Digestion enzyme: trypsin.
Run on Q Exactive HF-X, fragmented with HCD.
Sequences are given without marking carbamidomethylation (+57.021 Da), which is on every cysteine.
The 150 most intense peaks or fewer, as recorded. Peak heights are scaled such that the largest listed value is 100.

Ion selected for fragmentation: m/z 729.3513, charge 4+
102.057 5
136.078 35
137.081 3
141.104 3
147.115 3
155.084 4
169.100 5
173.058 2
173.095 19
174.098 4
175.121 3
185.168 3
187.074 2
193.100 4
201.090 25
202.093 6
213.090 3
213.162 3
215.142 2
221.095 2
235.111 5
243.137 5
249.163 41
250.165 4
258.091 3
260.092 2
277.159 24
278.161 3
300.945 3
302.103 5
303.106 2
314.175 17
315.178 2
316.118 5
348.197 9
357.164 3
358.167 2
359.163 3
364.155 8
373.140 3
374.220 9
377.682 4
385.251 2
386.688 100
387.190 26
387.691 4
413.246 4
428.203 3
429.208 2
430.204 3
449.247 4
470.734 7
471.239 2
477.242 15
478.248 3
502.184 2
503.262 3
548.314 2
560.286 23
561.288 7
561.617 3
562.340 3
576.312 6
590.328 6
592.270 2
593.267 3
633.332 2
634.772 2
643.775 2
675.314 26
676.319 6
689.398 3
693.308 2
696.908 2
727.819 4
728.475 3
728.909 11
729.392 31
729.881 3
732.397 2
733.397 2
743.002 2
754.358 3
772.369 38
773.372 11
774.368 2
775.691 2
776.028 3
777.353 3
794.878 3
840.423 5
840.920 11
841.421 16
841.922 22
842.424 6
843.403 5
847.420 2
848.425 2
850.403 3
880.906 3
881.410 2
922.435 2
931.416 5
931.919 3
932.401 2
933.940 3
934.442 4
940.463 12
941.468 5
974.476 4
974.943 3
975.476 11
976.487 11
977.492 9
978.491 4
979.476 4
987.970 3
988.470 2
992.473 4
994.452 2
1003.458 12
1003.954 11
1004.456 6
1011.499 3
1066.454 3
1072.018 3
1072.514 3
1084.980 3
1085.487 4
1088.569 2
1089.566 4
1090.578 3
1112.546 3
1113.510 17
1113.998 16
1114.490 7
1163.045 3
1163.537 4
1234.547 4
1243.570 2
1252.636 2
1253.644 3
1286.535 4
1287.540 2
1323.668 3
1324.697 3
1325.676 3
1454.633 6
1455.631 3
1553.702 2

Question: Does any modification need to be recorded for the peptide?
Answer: Yes. Modification entry: deamidation on N23.

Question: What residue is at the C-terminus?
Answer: Arginine, i.e. R.

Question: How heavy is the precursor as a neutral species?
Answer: The neutral mass is 2913.376 Da, from (m/z − 1.00728) × 4.

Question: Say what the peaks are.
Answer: 102.057 -> imm E; 136.078 -> imm Y; 137.081 -> imm Y M+1; 141.104 -> int(AP-28); 155.084 -> int(TA-18); 169.100 -> int(AP); 173.058 -> int(GD); 173.095 -> int(TA); 174.098 -> int(TA) M+1; 175.121 -> y1; 185.168 -> int(LV-28); 187.074 -> int(DA); 193.100 -> int(GY-28); 201.090 -> int(AE); 202.093 -> int(AE) M+1; 213.090 -> int(PN[Deamidated]); 213.162 -> int(LV); 215.142 -> int(EL-28); 221.095 -> int(GY); 235.111 -> int(YA); 243.137 -> int(EL); 249.163 -> a2; 250.165 -> a2 M+1; 277.159 -> b2; 278.161 -> b2 M+1; 302.103 -> int(N[Deamidated]GE); 303.106 -> int(N[Deamidated]GE) M+1; 314.175 -> int(AEL); 315.178 -> int(AEL) M+1; 348.197 -> b3; 364.155 -> int(YAE); 374.220 -> y4; 377.682 -> y8-18^2; 386.688 -> y8^2; 387.190 -> y8^2 M+1; 387.691 -> y8^2 M+2; 413.246 -> int(AELV); 449.247 -> a4; 470.734 -> y10^2; 471.239 -> y10^2 M+1; 477.242 -> b4; 478.248 -> b4 M+1; 503.262 -> y5; 560.286 -> y6; 561.288 -> y6 M+1; 590.328 -> b5; 675.314 -> y7; 676.319 -> y7 M+1; 689.398 -> b6; 754.358 -> y8-18; 772.369 -> y8; 773.372 -> y8 M+1; 775.691 -> y24^3; 776.028 -> y24^3 M+1; 794.878 -> y16^2; 843.403 -> y9; 880.906 -> y18^2; 881.410 -> y18^2 M+1; 940.463 -> y10; 941.468 -> y10 M+1; 974.943 -> y20^2; 987.970 -> b19^2; 988.470 -> b19^2 M+1; 994.452 -> y21-18^2; 1003.458 -> y21^2; 1003.954 -> y21^2 M+1; 1004.456 -> y21^2 M+2; 1011.499 -> y11; 1072.018 -> b21^2; 1072.514 -> b21^2 M+1; 1084.980 -> y22^2; 1085.487 -> y22^2 M+1; 1112.546 -> y12; 1113.510 -> y23^2; 1163.045 -> y24^2; 1163.537 -> y24^2 M+1

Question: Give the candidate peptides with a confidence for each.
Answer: IYAELVGYGSTGDAHHMTAPAPN[Deamidated]GEGAAR
Match confidence: 0.99

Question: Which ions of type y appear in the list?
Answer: y1, y4, y5, y6, y7, y8, y9, y10, y11, y12, y16, y18, y20, y21, y22, y23 and y24.

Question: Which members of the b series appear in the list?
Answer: b2, b3, b4, b5, b6, b19 and b21.

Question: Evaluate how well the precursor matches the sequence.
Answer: m/z calculated: 729.3411. Resulting error: +14.0 ppm.